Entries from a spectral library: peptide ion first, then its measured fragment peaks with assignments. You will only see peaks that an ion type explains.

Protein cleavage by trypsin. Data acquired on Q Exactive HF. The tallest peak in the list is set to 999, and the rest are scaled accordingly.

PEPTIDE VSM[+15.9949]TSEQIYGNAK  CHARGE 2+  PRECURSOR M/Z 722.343
129.102 ... 450 y1-H2O
136.076 ... 471 imm(Y)
147.113 ... 810 y1
159.112 ... 116 a2
218.149 ... 280 y2
235.074 ... 413 int. SM[+15.9949]
249.093 ... 164 int. M[+15.9949]T
389.215 ... 513 y4
552.274 ... 999 y5
665.360 ... 225 y6
793.427 ... 235 y7
1009.487 ... 521 y9
1110.542 ... 203 y10
How sure: almost certain, 99%